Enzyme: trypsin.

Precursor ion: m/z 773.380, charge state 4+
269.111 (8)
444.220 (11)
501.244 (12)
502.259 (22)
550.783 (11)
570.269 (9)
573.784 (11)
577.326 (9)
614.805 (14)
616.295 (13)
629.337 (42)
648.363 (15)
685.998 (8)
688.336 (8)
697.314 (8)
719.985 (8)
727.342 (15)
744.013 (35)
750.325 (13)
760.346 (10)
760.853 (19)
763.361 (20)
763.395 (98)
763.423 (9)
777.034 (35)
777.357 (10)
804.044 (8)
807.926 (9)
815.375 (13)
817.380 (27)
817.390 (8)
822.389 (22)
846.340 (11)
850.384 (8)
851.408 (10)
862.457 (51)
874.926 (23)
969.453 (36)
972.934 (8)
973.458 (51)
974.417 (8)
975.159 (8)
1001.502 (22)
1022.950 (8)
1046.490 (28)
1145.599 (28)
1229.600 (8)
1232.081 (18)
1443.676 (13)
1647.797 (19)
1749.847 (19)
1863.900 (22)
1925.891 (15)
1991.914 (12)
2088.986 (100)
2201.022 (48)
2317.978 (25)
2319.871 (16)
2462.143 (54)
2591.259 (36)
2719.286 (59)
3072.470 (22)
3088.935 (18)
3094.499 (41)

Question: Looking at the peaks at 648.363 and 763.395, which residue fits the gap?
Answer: It works out to 115.032, which fits aspartate (D) (residue mass 115.027).

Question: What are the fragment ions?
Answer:
577.33	y5+
648.36	y6+
763.40	y7+
862.46	y8+
760.35	y13++
1647.80	y14+
874.93	y15++
1991.91	y17+
2088.99	y18+
2462.14	y21+
2719.29	y23+
501.24	b4+
629.34	b5+
614.81	b10++
1443.68	b12+
972.93	b16++
1046.49	b17++
2201.02	y19-NH3+
444.22	int. KWE

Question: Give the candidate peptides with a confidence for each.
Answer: GKWEKPFEPENTKEEDFHVDATTTVR (confidence 99%)